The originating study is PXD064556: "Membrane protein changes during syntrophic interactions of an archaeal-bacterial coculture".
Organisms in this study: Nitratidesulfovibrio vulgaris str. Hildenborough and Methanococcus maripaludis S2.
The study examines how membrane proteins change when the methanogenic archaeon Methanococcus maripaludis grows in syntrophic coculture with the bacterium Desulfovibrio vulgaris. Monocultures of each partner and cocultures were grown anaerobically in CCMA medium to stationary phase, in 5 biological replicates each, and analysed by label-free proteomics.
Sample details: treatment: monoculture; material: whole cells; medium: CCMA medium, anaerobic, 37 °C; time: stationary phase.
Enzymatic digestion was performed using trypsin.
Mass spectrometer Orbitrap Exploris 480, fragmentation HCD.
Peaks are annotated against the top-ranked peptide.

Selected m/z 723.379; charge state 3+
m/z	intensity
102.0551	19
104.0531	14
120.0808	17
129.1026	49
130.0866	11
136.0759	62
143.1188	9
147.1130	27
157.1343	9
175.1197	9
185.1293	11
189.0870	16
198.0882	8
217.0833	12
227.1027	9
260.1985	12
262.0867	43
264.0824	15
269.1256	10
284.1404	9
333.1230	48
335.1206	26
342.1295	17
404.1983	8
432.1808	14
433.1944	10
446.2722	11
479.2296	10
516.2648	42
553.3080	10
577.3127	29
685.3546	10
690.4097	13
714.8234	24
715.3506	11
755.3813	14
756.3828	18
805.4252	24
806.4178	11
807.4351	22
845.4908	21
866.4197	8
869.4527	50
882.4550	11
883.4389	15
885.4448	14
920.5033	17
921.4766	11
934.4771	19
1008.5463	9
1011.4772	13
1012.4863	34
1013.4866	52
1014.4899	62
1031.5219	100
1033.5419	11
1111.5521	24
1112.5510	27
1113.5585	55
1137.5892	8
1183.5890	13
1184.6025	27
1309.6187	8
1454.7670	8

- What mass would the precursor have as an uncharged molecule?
  2167.115 Da = 3 × (m/z − 1.00728).

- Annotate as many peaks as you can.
  175.12 (y1+ +R), 446.27 (y4+ +AVT), 577.31 (y5+ +M), 690.41 (y6+ +I), 805.43 (y7+ +D), 934.48 (y8+ +E), 1031.52 (y9+ +P), 516.26 (y9++), 185.13 (b2+ +LA), 845.49 (b8+), 1008.55 (b9+ +Y), 1137.59 (b10+ +E), 1014.49 (y9-NH3+), 157.13 (a2+), 342.13 (internal PED), 102.06 (imm. E), 104.05 (imm. M), 120.08 (imm. F), 136.08 (imm. Y)

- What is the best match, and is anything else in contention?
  {"LAAKFLSNYEPEDIMAVTR": "secure, 99%"}